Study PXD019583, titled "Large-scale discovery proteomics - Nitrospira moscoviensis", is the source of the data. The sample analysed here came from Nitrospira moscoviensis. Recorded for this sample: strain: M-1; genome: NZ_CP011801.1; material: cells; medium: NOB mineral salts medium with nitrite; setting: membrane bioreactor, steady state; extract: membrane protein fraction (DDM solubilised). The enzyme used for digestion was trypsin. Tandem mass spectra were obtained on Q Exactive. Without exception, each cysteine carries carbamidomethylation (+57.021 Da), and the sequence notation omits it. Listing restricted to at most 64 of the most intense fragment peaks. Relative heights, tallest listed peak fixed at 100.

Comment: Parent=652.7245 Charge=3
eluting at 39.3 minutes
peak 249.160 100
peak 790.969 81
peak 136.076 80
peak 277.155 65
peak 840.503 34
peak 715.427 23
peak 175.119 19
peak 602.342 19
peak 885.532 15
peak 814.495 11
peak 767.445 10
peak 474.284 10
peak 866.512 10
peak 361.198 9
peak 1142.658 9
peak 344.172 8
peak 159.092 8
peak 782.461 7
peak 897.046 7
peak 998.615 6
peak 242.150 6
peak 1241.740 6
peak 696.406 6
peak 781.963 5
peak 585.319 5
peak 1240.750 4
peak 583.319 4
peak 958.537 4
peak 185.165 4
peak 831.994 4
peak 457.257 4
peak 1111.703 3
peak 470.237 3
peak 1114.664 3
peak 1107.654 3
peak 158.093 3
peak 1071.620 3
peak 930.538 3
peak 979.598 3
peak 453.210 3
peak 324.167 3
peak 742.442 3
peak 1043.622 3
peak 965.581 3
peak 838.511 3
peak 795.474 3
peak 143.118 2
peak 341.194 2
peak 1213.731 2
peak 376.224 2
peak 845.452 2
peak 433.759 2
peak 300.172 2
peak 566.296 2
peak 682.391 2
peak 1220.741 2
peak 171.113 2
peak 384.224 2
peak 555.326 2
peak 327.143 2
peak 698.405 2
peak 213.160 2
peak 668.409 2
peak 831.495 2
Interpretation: YLVPSRELLAVLQLWR
How sure: 99%
Modified residues: none
Elemental formula: C93H150N24O22
Error: +8.2 ppm
Explained intensity: 90%
Cleavages seen: 14 of 15
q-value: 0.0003
Neutral mass: 1955.152 Da
Stretches of unproven order: S5-R6
Marked peaks: {"Imm-Y": 136.076, "AV-CO internal": 143.118, "y1-NH3+": 158.093, "Imm-W": 159.092, "AV internal": 171.113, "y1+": 175.119, "LV-CO internal": 185.165, "LV internal": 213.160, "LQ internal": 242.150, "a2+": 249.160, "b2+": 277.155, "LW internal": 300.172, "PSR internal": 341.194, "y2-NH3+": 344.172, "y2+": 361.198, "b3+": 376.224, "y3-NH3+": 457.257, "PSRE internal": 470.237, "y3+": 474.284, "PSREL internal": 583.319, "y4-NH3+": 585.319, "y4+": 602.342, "PSRELL internal": 696.406, "b6-H2O+": 698.405, "y5+": 715.427, "y12++": 742.442, "y13-H2O++": 781.963, "y13-NH3++": 782.461, "y13++": 790.969, "y6+": 814.495, "y14-H2O++": 831.495, "y14-NH3++": 831.994, "y14++": 840.503, "b7+": 845.452, "y7+": 885.532, "y15++": 897.046, "a8+": 930.538, "b8+": 958.537, "y8+": 998.615, "a9+": 1043.622, "b9+": 1071.620, "y9+": 1111.703, "a10+": 1114.664, "b10+": 1142.658, "y10+": 1240.750}